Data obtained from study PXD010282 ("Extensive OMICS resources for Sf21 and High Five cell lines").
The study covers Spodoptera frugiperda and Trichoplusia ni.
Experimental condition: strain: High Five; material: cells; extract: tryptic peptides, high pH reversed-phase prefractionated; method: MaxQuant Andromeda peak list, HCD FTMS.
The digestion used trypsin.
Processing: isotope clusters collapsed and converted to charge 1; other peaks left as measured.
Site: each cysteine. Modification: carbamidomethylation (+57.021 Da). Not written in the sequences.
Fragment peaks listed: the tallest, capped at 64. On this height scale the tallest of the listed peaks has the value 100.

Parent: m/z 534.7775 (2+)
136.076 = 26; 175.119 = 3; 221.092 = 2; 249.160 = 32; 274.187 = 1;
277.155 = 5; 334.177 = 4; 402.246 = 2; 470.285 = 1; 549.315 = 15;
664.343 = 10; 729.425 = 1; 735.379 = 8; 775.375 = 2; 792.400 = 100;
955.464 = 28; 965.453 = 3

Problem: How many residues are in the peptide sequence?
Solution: 9 amino acid residues.

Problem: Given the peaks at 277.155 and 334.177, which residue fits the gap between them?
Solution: Peak-to-peak difference 57.022; matches glycine (G), residue mass 57.021.

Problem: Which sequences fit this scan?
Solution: {"LYGADFQVR": 0.99}

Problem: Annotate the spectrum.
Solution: 175.119: y1+; 274.187: y2+; 402.246: y3+; 549.315: y4+; 664.343: y5+; 735.379: y6+; 792.400: y7+; 955.464: y8+; 277.155: b2+; 334.177: b3+; 775.375: y7-NH3+; 249.160: a2+; 221.092: int. YG; 136.076: immonium Y

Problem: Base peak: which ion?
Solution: The peak at m/z 792.400 is assigned to y7+, which represents the last 7 residues (GADFQVR), charge 1+.